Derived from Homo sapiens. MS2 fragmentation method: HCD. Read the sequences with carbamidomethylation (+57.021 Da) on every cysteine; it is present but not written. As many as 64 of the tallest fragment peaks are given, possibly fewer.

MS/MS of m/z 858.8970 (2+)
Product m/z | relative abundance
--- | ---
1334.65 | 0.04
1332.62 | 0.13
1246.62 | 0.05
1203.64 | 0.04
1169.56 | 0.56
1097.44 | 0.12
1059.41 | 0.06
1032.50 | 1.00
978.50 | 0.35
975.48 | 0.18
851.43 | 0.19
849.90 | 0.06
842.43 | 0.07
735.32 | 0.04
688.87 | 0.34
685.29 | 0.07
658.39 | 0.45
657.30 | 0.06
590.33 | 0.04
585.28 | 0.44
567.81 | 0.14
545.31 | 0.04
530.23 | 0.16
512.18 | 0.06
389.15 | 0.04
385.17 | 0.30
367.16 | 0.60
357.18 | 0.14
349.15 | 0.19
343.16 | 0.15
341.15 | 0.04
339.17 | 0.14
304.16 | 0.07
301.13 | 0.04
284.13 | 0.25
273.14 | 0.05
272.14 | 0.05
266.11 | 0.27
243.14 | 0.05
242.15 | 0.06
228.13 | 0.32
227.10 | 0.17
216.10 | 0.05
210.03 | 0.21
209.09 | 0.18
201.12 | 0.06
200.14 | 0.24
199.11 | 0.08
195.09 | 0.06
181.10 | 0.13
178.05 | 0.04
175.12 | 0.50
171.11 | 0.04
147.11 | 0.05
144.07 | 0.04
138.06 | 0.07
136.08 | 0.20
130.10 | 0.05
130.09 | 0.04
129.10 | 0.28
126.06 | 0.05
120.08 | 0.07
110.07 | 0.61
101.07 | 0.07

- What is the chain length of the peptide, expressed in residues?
  15 residues in total.

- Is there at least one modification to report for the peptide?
  Yes, as follows: acetylation on the N-terminus.

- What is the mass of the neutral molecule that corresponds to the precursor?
  The m/z less the proton mass (1.00728), all multiplied by 2, is 1715.779 Da.

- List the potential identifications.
  [Acetyl]-PTGSYHGDSDLQLER
Probability: 0.99

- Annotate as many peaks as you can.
  101.07 [immonium Q] | 110.07 [immonium H] | 136.08 [immonium Y] | 175.12 [y1] | 195.09 [HG internal] | 242.15 [LQ internal] | 243.14 [LE internal] | 273.14 [YH-CO internal] | 301.13 [YH internal] | 304.16 [y2] | 357.18 [a4] | 367.16 [b4-H2O] | 385.17 [b4] | 530.23 [b5-H2O] | 545.31 [y4] | 585.28 [y10^2] | 657.30 [a6] | 658.39 [y5] | 685.29 [b6] | 842.43 [y7-H2O] | 849.90 [parent-H2O^2] | 975.48 [y8] | 1032.50 [y9] | 1059.41 [b10] | 1169.56 [y10] | 1332.62 [y11]

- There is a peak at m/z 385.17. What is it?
  Peak at m/z 385.17, assigned b4: the first 4 residues (PTGS), charge 1+.

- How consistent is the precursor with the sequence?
  The m/z should be 858.8948 in theory, so the error is +2.5 ppm.

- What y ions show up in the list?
  y1, y2, y4, y5, y8, y9, y10 and y11.